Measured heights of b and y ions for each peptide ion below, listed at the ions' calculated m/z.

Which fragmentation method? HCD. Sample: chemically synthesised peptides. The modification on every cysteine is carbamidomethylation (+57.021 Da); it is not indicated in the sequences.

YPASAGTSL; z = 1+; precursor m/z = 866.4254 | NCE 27
219.134	7	y2
261.123	39	b2
332.160	27	b3
377.203	8	y4
419.193	64	b4
448.240	14	y5
490.230	100	b5
535.272	53	y6
547.251	52	b6
606.309	14	y7
648.299	78	b7
703.362	80	y8
735.331	46	b8

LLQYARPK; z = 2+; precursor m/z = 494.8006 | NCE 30
147.113	1	y1
227.175	24	b2
244.166	7	y2
317.687	1	y5++
355.234	10	b3
381.716	16	y6++
400.267	6	y3
438.259	21	y7++
471.304	24	y4
518.297	1	b4
634.367	73	y5
762.426	100	y6
875.510	13	y7

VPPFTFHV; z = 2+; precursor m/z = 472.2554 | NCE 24
118.086	1	y1
197.128	25	b2
255.145	3	y2
294.181	1	b3
325.668	1	y5++
374.195	8	y6++
402.214	1	y3
413.716	3	b7++
422.721	100	y7++
503.261	1	y4
650.330	2	y5
689.366	1	b6
747.382	69	y6
826.425	1	b7
844.435	5	y7

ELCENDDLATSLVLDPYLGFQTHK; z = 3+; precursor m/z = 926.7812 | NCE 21
147.113	3	y1
243.134	20	b2
385.219	4	y3
403.165	23	b3
532.207	8	b4
545.788	74	y9++
603.301	40	y10++
646.250	4	b5
659.843	34	y11++
660.346	22	y5
709.377	20	y12++
717.368	16	y6
761.277	3	b6
765.919	7	y13++
809.435	22	y14++
830.452	7	y7
859.959	41	y15++
895.478	74	y16++
952.020	31	y17++
989.388	4	b8
993.515	4	y8
1009.533	39	y18++
1060.425	6	b9
1067.047	62	y19++
1090.568	54	y9
1124.068	100	y20++
1188.589	90	y21++
1205.595	28	y10
1268.605	53	y22++
1318.679	24	y11
1417.747	6	y12
1460.657	4	b13
1688.768	5	b15

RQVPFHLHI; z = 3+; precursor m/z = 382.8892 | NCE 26
132.102	45	y1
269.161	39	y2
285.167	37	b2
382.245	36	y3
384.235	100	b3
628.357	34	b5
763.425	28	y6
878.500	39	b7

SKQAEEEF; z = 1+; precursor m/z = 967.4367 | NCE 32
216.134	82	b2
344.193	100	b3
415.230	61	b4
544.273	59	b5
673.315	59	b6
802.358	46	b7

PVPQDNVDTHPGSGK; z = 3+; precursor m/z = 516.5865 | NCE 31
147.113	6	y1
197.128	24	b2
223.124	1	y5++
291.166	1	y3
291.653	2	y6++
342.177	10	y7++
348.188	3	y4
445.241	29	y5
563.760	3	y11++
582.299	3	y6
627.789	7	y12++
651.310	2	b6
676.315	100	y13++
683.347	8	y7
725.850	2	y14++
798.374	7	y8
897.442	2	y9
1011.485	2	y10
1126.512	7	y11

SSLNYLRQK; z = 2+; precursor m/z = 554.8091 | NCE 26
147.113	32	y1
175.071	23	b2
275.171	9	y2
288.155	6	b3
402.198	17	b4
411.235	31	y6++
431.272	36	y3
467.777	100	y7++
511.293	37	y8++
544.357	67	y4
565.262	6	b5
707.420	61	y5
821.463	99	y6
834.447	24	b7
934.547	22	y7
962.505	26	b8

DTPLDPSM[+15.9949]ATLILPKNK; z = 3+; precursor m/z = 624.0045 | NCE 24
147.113	2	y1
217.082	24	b2
243.655	1	y4++
261.156	2	y2
300.197	1	y5++
314.135	2	b3
356.739	2	y6++
413.281	1	y7++
427.219	3	b4
463.805	1	y8++
486.303	15	y4
542.246	2	b5
572.842	1	y10++
599.388	8	y5
616.358	1	y11++
664.884	67	y12++
712.472	8	y6
722.397	50	y13++
778.939	15	y14++
825.556	3	y7
827.466	100	y15++
862.450	1	b16++
926.603	1	y8
997.640	1	y9
1328.761	1	y12

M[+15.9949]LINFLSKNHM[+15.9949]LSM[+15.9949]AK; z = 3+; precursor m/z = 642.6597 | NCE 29
147.113	18	y1
218.150	6	y2
261.127	54	b2
365.185	3	y3
374.211	58	b3
425.202	6	y7++
452.217	8	y4
488.254	3	b4
546.270	8	y9++
565.301	7	y5
589.786	20	y10++
635.322	7	b5
646.328	35	y11++
681.339	3	b11++
712.337	11	y6
719.863	35	y12++
776.884	100	y13++
833.426	93	y14++
889.968	15	y15++
963.439	6	y8
1091.534	5	y9
1178.566	4	y10
1291.650	3	y11

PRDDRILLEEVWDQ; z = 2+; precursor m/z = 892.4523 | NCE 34
147.076	12	y1
254.161	7	b2
262.103	7	y2
369.188	17	b3
433.746	4	b7++
448.183	5	y3
484.215	16	b4
490.288	3	b8++
554.809	15	b9++
619.330	34	b10++
640.316	2	b5
668.865	15	b11++
753.400	3	b6
761.904	8	b12++
819.418	100	b13++
843.926	2	y13++
979.568	2	b8
1237.654	2	b10
1300.690	8	y10
1415.717	8	y11
1530.743	5	y12

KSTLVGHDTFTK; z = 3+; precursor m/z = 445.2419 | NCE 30
147.113	46	y1
248.160	17	y2
374.685	17	y6++
403.196	20	y7++
419.725	9	b8++
452.730	35	y8++
470.248	14	b9++
496.277	20	y4
509.272	29	y9++
543.783	15	b10++
559.796	25	y10++
586.356	25	b6
594.306	25	b11++
603.312	100	y11++
611.304	38	y5
748.362	17	y6
805.384	44	y7
904.452	23	y8

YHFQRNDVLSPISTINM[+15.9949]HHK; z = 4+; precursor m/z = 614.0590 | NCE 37
147.113	27	y1
284.172	27	y2
284.637	2	y4++
301.130	100	b2
341.658	3	y5++
398.200	8	y6++
398.541	2	y10+++
420.876	2	b10+++
421.231	24	y3
448.198	15	b3
448.724	3	y7++
481.217	80	b7++
492.240	8	y8++
530.752	72	b8++
568.266	11	y4
576.257	2	b4
587.294	47	b9++
591.309	4	b15+++
597.308	11	y10++
630.810	78	b10++
640.824	4	y11++
679.336	11	b11++
682.309	40	y5
735.878	6	b12++
779.394	2	b13++
795.393	18	y6
896.441	9	y7
943.481	10	b16++
983.473	31	y8
1060.496	12	b8
1096.557	3	y9
1173.580	8	b9
1193.609	4	y10
1260.612	13	b10